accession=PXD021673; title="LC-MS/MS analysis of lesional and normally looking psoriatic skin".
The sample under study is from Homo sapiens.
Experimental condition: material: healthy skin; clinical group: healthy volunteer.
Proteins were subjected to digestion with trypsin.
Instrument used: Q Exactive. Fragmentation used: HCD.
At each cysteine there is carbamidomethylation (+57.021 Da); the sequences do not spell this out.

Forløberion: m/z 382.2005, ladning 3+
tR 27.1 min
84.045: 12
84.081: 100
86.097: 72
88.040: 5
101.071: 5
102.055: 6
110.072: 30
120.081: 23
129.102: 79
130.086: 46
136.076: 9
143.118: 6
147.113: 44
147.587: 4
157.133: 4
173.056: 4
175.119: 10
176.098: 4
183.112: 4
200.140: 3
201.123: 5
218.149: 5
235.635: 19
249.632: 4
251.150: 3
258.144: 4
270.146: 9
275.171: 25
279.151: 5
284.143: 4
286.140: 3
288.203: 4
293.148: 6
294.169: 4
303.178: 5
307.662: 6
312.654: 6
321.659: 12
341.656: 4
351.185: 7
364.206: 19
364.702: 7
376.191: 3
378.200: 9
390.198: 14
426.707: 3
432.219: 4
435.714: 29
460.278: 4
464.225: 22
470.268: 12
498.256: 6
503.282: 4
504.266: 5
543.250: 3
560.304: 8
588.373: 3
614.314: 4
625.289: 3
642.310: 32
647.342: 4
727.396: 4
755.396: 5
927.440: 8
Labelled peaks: 84.081 is imm. K-NH3, 129.102 is y1-H2O, 86.097 is imm. L/I, 130.086 is y1-NH3, 147.113 is y1, 642.310 is b6, 110.072 is imm. H, 435.714 is b8^2, 275.171 is y3, 120.081 is imm. F, 464.225 is b9^2, 390.198 is y4, 321.659 is b6^2, 378.200 is b7^2, 560.304 is y6, 927.440 is b9, 351.185 is b3, 498.256 is b4, 312.654 is b6-H2O^2, 293.148 is b5^2, 218.149 is y2, 504.266 is y10^2, 755.396 is b7, 201.123 is y2-NH3, 88.040 is imm. D, 727.396 is a7, 147.587 is b2^2, 173.056 is int(DG), 284.143 is b5-H2O^2, 614.314 is a6, 249.632 is b4^2, 176.098 is b3^2, 294.169 is b2, 503.282 is y5, 258.144 is y3-NH3, 647.342 is y7, 200.140 is y2-H2O, 286.140 is int(GLD), 426.707 is b8-H2O^2, 625.289 is b6-NH3
Interpretation: HRGFSGLDGAK, very high
Modified residues: none | Elemental formula: C49H77N17O15 | Monoisotopic mass: 1143.5785 Da | Mass error: +1.0 ppm | Protein: Collagen alpha-1(I) chain (COL1A1, P02452) | Observed mass: 1143.580 Da | Termini: one end was not made by the enzyme | Order not shown by the fragments: none